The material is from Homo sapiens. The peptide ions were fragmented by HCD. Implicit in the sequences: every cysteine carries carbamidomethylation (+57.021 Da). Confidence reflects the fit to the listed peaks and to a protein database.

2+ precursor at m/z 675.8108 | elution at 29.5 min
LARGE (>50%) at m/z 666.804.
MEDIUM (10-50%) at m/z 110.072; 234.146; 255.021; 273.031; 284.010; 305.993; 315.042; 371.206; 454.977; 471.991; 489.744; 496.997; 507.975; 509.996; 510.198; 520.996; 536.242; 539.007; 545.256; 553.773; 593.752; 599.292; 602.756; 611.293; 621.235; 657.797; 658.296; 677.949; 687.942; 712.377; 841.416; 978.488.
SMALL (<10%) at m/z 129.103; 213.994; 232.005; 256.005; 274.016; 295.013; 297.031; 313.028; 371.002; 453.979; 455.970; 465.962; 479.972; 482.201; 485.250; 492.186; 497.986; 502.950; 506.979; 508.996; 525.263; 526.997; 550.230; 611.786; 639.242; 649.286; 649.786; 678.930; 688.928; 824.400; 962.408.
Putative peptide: EN(deam)GAHEINNHSK, probability 99%
Elemental formula: C54H83N19O22
Precursor error: +8.2 ppm
Bonds covered: 11 of 11
Protein: F-box-like/WD repeat-containing protein TBL1Y (TBL1Y, Q9BQ87)
Organism: Homo sapiens
Order not fixed by the main ion series: none
Peak annotations:
Imm-H	110.072
y1-H2O	129.103
y2	234.146
y3	371.206
b9-NH3^2	482.201
y4	485.250
y8^2	489.744
b5-H2O	492.186
b5	510.198
y9^2	525.263
y10-NH3^2	545.256
b10-H2O^2	550.230
y10^2	553.773
b11-H2O^2	593.752
y5	599.292
b11^2	602.756
y11^2	611.293
b6-H2O	621.235
b6	639.242
prec-H2O^2	666.804
y6	712.377
y7-NH3	824.400
y7	841.416
b9-H2O	962.408
y8	978.488